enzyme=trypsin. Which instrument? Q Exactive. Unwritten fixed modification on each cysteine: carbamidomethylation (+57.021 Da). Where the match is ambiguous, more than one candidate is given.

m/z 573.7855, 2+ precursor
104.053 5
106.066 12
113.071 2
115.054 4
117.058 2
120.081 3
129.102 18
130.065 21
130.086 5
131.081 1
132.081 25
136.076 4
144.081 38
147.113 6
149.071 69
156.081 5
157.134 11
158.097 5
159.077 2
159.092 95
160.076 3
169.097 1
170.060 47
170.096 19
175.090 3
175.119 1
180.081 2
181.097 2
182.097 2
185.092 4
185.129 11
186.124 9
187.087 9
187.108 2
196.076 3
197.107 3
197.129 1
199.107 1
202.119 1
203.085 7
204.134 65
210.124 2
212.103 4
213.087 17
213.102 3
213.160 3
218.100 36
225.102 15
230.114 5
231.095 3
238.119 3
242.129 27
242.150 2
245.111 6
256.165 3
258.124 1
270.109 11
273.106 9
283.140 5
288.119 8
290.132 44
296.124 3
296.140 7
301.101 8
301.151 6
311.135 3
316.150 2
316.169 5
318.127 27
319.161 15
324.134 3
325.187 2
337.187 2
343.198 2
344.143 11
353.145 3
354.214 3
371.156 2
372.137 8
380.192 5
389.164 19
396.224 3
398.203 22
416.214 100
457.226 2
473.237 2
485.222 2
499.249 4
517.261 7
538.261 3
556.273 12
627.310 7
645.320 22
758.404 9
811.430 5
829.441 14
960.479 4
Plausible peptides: {"WMALAGTPDGK": "99%"}
Calculated monoisotopic mass: 1145.5539 Da
Matched intensity: 56%
Order not fixed by the main ion series: A5-G6
Fragment annotation: 416.214 = y4+; 159.092 = imm W; 204.134 = y2+; 290.132 = a2+; 318.127 = b2+; 398.203 = y4-H2O+; 645.320 = y7+; 389.164 = b3+; 129.102 = y1-H2O+; 213.087 = internal PD; 319.161 = y3+; 829.441 = y9+; 556.273 = y6-H2O+; 157.134 = internal AL-CO; 185.129 = internal AL; 270.109 = internal PDG; 758.404 = y8+; 186.124 = y2-H2O+; 517.261 = y5+; 203.085 = internal MA; 627.310 = y7-H2O+; 301.151 = y3-H2O+; 147.113 = y1+; 130.086 = y1-NH3+; 316.169 = internal MAL; 104.053 = imm M; 811.430 = y9-H2O+; 230.114 = internal AGT; 185.092 = internal PD-CO; 212.103 = internal AGT-H2O; 960.479 = y10+; 499.249 = y5-H2O+; 256.165 = internal ALA; 175.090 = internal MA-CO; 187.108 = y2-NH3+; 159.077 = internal GT; 242.150 = internal LAG; 181.097 = internal TP-H2O; 343.198 = internal LAGT; 371.156 = b3-H2O+; 199.107 = internal TP; 131.081 = internal GT-CO